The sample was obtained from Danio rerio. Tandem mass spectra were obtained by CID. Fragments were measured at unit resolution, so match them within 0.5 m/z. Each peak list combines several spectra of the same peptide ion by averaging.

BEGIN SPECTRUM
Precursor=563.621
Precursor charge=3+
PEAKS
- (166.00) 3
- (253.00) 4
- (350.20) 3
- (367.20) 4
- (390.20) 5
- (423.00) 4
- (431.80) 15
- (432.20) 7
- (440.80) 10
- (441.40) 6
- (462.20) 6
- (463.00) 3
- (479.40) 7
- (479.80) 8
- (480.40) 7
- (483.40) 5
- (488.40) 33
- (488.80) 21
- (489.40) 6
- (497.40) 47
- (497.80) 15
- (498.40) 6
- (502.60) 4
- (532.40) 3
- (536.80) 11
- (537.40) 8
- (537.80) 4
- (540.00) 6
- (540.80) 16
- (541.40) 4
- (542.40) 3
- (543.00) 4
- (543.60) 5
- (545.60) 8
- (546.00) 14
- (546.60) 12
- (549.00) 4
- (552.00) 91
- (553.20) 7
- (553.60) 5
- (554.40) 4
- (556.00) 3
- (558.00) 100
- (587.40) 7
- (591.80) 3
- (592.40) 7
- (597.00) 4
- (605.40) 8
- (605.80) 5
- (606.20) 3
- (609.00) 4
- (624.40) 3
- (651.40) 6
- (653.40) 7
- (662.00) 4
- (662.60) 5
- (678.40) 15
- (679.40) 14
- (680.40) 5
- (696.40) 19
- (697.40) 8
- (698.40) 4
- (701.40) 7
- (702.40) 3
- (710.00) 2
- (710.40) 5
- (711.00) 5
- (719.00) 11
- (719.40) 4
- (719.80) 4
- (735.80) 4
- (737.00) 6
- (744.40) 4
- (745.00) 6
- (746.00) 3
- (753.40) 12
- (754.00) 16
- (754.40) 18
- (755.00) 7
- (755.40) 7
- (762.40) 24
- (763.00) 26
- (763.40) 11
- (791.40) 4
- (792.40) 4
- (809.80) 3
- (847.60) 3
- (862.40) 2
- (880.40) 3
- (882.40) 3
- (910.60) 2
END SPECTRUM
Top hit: IHATLDQTLSELNSF
Estimated confidence: 0.99
Modifications: none; Formula: C74H117N19O26; Matched intensity: 37%; Order taken from the database: I1-D6, E11-L12
Explained peaks: 367.20: y_3, 431.80: b_8-H2O 2+, 440.80: b_8 2+, 488.40: b_9-H2O 2+, 497.40: b_9 2+, 540.80: b_10 2+, 558.00: parent-H2O 3+, 651.40: b_6, 678.40: y_6-H2O, 696.40: y_6, 697.40: y_6 isotope, 719.00: b_13 2+, 753.40: b_14-H2O 2+, 762.40: b_14 2+, 910.60: y_8